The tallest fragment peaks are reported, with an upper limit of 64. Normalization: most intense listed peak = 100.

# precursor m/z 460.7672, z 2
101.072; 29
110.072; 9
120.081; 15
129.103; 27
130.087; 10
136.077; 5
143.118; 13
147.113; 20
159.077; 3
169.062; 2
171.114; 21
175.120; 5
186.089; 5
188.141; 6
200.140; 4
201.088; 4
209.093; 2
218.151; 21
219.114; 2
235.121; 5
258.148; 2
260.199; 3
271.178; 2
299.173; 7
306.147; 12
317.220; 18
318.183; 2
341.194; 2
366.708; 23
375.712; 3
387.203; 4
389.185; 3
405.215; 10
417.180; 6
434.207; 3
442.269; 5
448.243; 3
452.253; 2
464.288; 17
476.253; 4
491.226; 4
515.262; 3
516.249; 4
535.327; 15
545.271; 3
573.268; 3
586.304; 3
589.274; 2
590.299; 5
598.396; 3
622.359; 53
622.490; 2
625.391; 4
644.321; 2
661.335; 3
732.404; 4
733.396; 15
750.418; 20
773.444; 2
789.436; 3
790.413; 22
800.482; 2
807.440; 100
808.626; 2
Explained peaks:
y8: 807.440
y6: 622.359
immonium Q: 101.072
y1-H2O: 129.103
y7-H2O++: 366.708
y8-NH3: 790.413
y2: 218.151
b2: 171.114
y1: 147.113
y7: 750.418
y3: 317.220
y4: 464.288
y7-NH3: 733.396
immonium F: 120.081
y5: 535.327
a2: 143.118
internal SAF: 306.147
internal SAFV: 405.215
y1-NH3: 130.087
b3: 299.173
internal GQ: 186.089
y2-H2O: 200.140
y7-H2O: 732.404
y7++: 375.712
y8-H2O: 789.436
internal QSAF: 434.207
b6-H2O: 586.304
internal SA: 159.077
a3: 271.178
internal AF: 219.114
internal AFV: 318.183
precursor-NH3++: 452.253
Top candidate: LGQSAFVAK - 99%
Elemental formula: C42H69N11O12 | Calculated mass: 919.5127 Da | Bonds covered: 8 of 8 | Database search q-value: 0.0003 | Protein match: Peptidase M16 (C3Y92_12385, A0A4P6HLB9) | Precursor neutral mass: 919.520 Da | Stretches of unproven order: none

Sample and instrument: The sample: material: cells; genotype: wild type; treatment: electron donor: methanol; dose: 20 mM; medium: sulfate basal medium with cobalt and vitamin B12; time: mid-exponential phase. The proteins had been digested by trypsin. Measured on Orbitrap Exploris 480 (HCD).